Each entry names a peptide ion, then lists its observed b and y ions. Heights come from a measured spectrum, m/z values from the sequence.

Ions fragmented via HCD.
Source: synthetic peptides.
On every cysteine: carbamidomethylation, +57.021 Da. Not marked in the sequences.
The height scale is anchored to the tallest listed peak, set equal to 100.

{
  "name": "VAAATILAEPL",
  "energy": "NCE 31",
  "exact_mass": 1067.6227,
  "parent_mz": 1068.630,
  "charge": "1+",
  "MZ": [132.102, 171.113, 229.155, 242.150, 313.187, 358.197, 414.235, 527.319, 640.403, 711.440, 840.483],
  "abundance": [8, 10, 71, 31, 35, 4, 69, 100, 69, 33, 18],
  "annotation": ["y1", "b2", "y2", "b3", "b4", "y3", "b5", "b6", "b7", "b8", "b9"]
}

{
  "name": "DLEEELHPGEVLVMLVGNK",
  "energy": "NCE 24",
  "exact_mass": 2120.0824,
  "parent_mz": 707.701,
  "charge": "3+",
  "MZ": [147.113, 229.118, 261.156, 318.177, 358.161, 380.723, 417.246, 487.203, 530.330, 624.791, 628.358, 661.370, 681.333, 696.887, 730.867, 753.429, 760.439, 817.950, 866.389, 873.523, 882.472, 946.993, 1248.574, 1255.708, 1361.658],
  "abundance": [7, 44, 5, 8, 10, 3, 12, 4, 10, 8, 11, 23, 8, 9, 8, 4, 16, 11, 4, 4, 51, 100, 6, 6, 4],
  "annotation": ["y1", "b2", "y2", "y3", "b3", "y7++", "y4", "b4", "y5", "b11++", "y12++", "y6", "b12++", "y13++", "b13++", "y14++", "y7", "y15++", "b7", "y8", "y16++", "y17++", "b11", "y12", "b12"]
}

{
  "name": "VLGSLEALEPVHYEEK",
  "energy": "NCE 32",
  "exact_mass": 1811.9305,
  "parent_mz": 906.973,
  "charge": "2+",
  "MZ": [147.113, 213.160, 270.181, 276.155, 357.213, 405.198, 470.297, 568.261, 599.340, 607.806, 670.377, 705.320, 728.870, 772.386, 783.461, 800.896, 804.389, 857.438, 901.441, 912.504, 1030.484, 1143.568, 1214.605, 1245.684, 1343.648, 1408.747, 1456.732, 1537.790, 1543.764, 1600.785],
  "abundance": [6, 35, 14, 10, 20, 7, 4, 25, 5, 2, 10, 47, 3, 3, 3, 6, 5, 3, 100, 4, 32, 34, 41, 2, 29, 1, 9, 2, 3, 14],
  "annotation": ["y1", "b2", "b3", "y2", "b4", "y3", "b5", "y4", "b6", "y10++", "b7", "y5", "y12++", "y13++", "b8", "y14++", "y6", "y15++", "y7", "b9", "y8", "y9", "y10", "b12", "y11", "b13", "y12", "b14", "y13", "y14"]
}

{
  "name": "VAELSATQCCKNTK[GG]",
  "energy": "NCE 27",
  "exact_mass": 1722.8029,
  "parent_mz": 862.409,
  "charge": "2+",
  "MZ": [171.113, 261.156, 300.155, 362.203, 413.239, 476.246, 500.271, 571.309, 604.341, 656.293, 712.835, 764.372, 777.356, 812.875, 924.403, 1052.461, 1153.509, 1224.546, 1311.578, 1362.614, 1463.662],
  "abundance": [37, 68, 96, 44, 37, 14, 14, 25, 13, 31, 34, 31, 27, 26, 63, 50, 100, 62, 92, 24, 31],
  "annotation": ["b2", "y1", "b3", "y2", "b4", "y3", "b5", "b6", "y4", "y10++", "y11++", "y5", "y12++", "y13++", "y6", "y7", "y8", "y9", "y10", "b12", "b13"]
}

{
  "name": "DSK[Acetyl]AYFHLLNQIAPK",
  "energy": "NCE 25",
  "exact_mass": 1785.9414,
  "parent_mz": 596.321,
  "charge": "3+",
  "MZ": [147.113, 203.066, 244.166, 315.203, 373.172, 428.287, 444.209, 446.203, 502.745, 517.311, 556.345, 590.846, 616.309, 670.388, 672.377, 680.338, 707.896, 736.880, 783.472, 792.948, 836.464, 896.556],
  "abundance": [2, 8, 28, 9, 17, 3, 5, 3, 3, 9, 2, 11, 3, 11, 33, 7, 100, 2, 9, 39, 2, 6],
  "annotation": ["y1", "b2", "y2", "y3", "b3", "y4", "b4", "b7++", "b8++", "y9++", "y5", "y10++", "b10++", "y6", "y11++", "b11++", "y12++", "b12++", "y7", "y13++", "y14++", "y8"]
}

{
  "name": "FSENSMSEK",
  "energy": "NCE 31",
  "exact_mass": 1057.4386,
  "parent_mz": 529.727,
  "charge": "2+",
  "MZ": [147.113, 235.108, 276.155, 363.187, 494.228, 581.260, 695.303, 824.345, 911.378],
  "abundance": [29, 39, 7, 21, 11, 24, 43, 76, 100],
  "annotation": ["y1", "b2", "y2", "y3", "y4", "y5", "y6", "y7", "y8"]
}

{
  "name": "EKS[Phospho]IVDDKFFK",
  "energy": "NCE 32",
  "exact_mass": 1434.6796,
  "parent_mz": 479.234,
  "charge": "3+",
  "MZ": [147.113, 258.145, 285.176, 294.181, 342.689, 400.203, 441.250, 449.737, 569.345, 684.372, 799.398, 898.467],
  "abundance": [67, 54, 24, 41, 100, 18, 77, 20, 25, 28, 65, 25],
  "annotation": ["y1", "b2", "y4++", "y2", "y5++", "y6++", "y3", "y7++", "y4", "y5", "y6", "y7"]
}

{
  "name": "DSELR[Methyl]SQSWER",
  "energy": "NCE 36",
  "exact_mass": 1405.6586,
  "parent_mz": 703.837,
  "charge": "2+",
  "MZ": [175.119, 203.066, 304.162, 332.109, 445.193, 490.241, 538.286, 577.273, 602.807, 615.310, 646.323, 705.331, 792.363, 830.400, 917.432, 1103.512, 1232.554],
  "abundance": [51, 10, 3, 17, 3, 6, 62, 11, 3, 3, 100, 12, 48, 9, 15, 10, 16],
  "annotation": ["y1", "b2", "y2", "b3", "b4", "y3", "y8++", "y4", "y9++", "b5", "y10++", "y5", "y6", "b7", "b8", "b9", "b10"]
}

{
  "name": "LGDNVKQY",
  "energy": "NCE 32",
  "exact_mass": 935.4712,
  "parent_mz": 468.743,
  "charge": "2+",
  "MZ": [171.113, 182.081, 286.140, 310.140, 400.183, 438.235, 499.251, 651.346, 755.405, 766.373, 823.394],
  "abundance": [69, 71, 28, 32, 20, 100, 28, 26, 31, 39, 88],
  "annotation": ["b2", "y1", "b3", "y2", "b4", "y3", "b5", "y5", "b7", "y6", "y7"]
}

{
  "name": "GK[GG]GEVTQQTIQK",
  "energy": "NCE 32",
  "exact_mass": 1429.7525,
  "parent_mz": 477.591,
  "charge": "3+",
  "MZ": [147.113, 243.619, 275.171, 300.167, 343.677, 357.188, 373.214, 388.255, 407.706, 423.738, 486.231, 489.303, 522.259, 585.299, 617.362, 686.347, 745.420, 814.405, 846.468, 942.464],
  "abundance": [65, 5, 64, 34, 13, 9, 4, 43, 6, 5, 60, 96, 9, 93, 100, 34, 59, 12, 34, 5],
  "annotation": ["y1", "b4++", "y2", "b2", "b6++", "b3", "y6++", "y3", "b7++", "y7++", "b4", "y4", "b9++", "b5", "y5", "b6", "y6", "b7", "y7", "b8"]
}

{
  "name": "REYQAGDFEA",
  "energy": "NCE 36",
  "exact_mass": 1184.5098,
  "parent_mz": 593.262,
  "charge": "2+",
  "MZ": [219.098, 286.151, 324.659, 449.214, 577.273, 648.310, 705.331, 820.358, 967.427, 1096.469],
  "abundance": [1, 2, 2, 4, 17, 7, 7, 100, 11, 2],
  "annotation": ["y2", "b2", "b5++", "b3", "b4", "b5", "b6", "b7", "b8", "b9"]
}

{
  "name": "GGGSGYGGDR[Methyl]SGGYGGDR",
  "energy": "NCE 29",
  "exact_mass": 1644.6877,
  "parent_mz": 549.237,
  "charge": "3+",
  "MZ": [115.050, 172.072, 175.119, 259.104, 316.125, 404.189, 469.726, 479.188, 527.239, 555.750, 584.260, 665.792, 694.303, 737.819, 766.330, 768.327],
  "abundance": [4, 4, 2, 4, 2, 1, 5, 2, 2, 12, 100, 36, 63, 16, 12, 1],
  "annotation": ["b2", "b3", "y1", "b4", "b5", "y4", "y9++", "b6", "y10++", "y11++", "y12++", "y13++", "y14++", "y15++", "y16++", "y8"]
}